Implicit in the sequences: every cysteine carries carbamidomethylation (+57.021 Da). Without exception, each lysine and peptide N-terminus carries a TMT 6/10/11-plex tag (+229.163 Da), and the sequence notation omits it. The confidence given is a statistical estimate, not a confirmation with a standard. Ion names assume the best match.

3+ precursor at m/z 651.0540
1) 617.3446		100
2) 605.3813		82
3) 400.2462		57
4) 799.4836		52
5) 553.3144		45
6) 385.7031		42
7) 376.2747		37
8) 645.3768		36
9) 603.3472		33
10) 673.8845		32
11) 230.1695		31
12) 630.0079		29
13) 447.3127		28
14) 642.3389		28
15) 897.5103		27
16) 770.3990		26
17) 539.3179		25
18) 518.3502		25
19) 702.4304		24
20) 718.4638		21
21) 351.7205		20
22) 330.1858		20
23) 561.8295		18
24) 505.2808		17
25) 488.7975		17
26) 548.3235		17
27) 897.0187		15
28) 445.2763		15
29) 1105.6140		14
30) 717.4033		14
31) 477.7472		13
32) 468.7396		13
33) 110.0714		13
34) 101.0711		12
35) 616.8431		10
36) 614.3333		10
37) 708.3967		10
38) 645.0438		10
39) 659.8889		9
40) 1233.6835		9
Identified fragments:
ion	m/z
y1+ +K	376.27
y2+ +A	447.31
y3+ +A	518.35
y4+ +S	605.38
y5+ +I	718.46
b4++	445.28
b5++ +S	488.80
b6+ +E	1105.61
b6++	553.31
b7+ +Q	1233.68
b7++	617.34
b8++ +I	673.88
b9++ +S	717.40
b9-H2O++	708.40
p-H2O+++	645.04
p-NH3+++	645.38
imm Q	101.07
intact tag	230.17
Best hit: KSSQSEQISAAK
Confidence: 99%
Could also be: -
Mods: only the fixed ones; Chemical formula: C75[13C]12H150N19[15N]3O27; Theoretical neutral mass: 1950.1354 Da; Error: +2.4 ppm; Share of listed intensity explained: 51%; Bonds covered: 8 of 11; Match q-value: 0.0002; Observed mass: 1950.140 Da
Further peaks fit a co-eluting peptide: STSHQPSPVPPTQK (3+, m/z 650.37): b3+ 505.28, b4+ 642.34, y4+ 702.43, b5+ 770.40, y5+ 799.48

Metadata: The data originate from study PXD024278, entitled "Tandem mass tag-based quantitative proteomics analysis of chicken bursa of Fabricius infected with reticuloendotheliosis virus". Organism: Gallus gallus. Cleavage enzyme: trypsin. Data were collected with HCD fragmentation on Q Exactive Plus.